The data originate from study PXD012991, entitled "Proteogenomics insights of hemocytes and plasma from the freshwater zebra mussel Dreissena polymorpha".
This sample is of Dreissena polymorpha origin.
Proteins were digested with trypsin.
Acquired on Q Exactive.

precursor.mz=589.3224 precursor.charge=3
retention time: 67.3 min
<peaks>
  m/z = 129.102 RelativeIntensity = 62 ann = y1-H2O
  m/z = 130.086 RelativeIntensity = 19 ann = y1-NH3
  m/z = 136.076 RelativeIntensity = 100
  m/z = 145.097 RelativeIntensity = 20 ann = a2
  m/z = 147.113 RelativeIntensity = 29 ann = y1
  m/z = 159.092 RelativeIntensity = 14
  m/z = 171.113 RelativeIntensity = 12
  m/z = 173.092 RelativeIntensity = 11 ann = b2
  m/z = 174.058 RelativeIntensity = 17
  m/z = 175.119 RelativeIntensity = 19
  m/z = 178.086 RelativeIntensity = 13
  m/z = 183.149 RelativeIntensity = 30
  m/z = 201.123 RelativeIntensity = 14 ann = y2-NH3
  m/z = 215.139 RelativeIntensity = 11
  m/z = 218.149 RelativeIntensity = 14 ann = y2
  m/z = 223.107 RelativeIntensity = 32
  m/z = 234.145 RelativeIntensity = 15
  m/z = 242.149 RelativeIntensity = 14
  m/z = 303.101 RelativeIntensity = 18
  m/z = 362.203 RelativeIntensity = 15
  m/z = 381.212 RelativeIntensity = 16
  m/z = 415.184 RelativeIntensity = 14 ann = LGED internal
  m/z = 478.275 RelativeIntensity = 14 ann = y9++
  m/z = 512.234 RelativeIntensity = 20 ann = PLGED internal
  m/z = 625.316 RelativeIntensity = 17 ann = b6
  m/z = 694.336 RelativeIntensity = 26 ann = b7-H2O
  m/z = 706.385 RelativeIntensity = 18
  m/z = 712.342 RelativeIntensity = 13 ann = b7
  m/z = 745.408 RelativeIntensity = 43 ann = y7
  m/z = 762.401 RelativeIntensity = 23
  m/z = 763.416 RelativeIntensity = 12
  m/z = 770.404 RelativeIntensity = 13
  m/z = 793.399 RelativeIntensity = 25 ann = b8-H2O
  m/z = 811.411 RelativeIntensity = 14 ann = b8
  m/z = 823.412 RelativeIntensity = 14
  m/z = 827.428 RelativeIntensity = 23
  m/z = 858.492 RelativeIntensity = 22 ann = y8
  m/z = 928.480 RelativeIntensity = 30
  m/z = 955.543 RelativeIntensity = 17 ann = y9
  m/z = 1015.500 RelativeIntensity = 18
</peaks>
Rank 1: TAAMHLSVPLGEDIIAK (99%)
Chemical formula: C78H132N20O24S; Mass error: +0.5 ppm; Intensity explained: 45%; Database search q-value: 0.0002; Protein match: NTR domain-containing protein (DPMN_172131, A0A9D4E2J1); Residues: 506-522; Organism: Dreissena polymorpha; Neutral mass: 1764.945 Da; Residues whose order the peaks leave open: T1-A2, A3-L6, G11-I15